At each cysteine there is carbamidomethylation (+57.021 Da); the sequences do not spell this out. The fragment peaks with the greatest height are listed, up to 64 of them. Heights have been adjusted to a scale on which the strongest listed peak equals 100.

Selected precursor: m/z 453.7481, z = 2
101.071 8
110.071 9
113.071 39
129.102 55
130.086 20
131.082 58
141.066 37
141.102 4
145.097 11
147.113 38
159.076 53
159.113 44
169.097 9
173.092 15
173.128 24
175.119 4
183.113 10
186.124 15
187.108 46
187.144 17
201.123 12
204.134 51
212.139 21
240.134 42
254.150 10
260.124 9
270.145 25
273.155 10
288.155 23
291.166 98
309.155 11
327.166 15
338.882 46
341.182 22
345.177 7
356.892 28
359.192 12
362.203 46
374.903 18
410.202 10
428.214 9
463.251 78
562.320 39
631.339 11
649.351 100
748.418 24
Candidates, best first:
- GTVSVTASGK (prob. 99%)
Precursor mass error: -0.2 ppm
Intensity explained: 76%
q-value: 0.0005
From protein: Plasminogen (Plg, Q01177)
Location: 285-294
Precursor neutral mass: 905.482 Da
Order not shown by the fragments: G1-T2
Fragment annotation:
* 129.102 = y1-H2O
* 130.086 = y1-NH3
* 131.082 = a2
* 141.066 = b2-H2O
* 145.097 = int(TA-CO)
* 147.113 = y1
* 159.076 = b2
* 173.092 = int(TA)
* 173.128 = int(TV-CO)
* 183.113 = int(TV-H2O)
* 186.124 = y2-H2O
* 187.108 = y2-NH3
* 201.123 = int(TV)
* 204.134 = y2
* 240.134 = b3-H2O
* 260.124 = int(TAS)
* 270.145 = int(TVS-H2O)
* 273.155 = y3-H2O
* 288.155 = int(TVS)
* 291.166 = y3
* 327.166 = b4-H2O
* 345.177 = b4
* 359.192 = int(SVTA)
* 362.203 = y4
* 463.251 = y5
* 562.320 = y6
* 631.339 = y7-H2O
* 649.351 = y7
* 748.418 = y8

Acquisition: The biological material was derived from Rattus norvegicus. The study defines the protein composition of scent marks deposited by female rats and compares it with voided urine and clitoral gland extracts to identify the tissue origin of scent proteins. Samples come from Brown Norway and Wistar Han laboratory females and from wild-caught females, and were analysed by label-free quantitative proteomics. The sample: method: nanoLC-MS/MS, data-dependent acquisition, label-free. The digest was prepared with trypsin.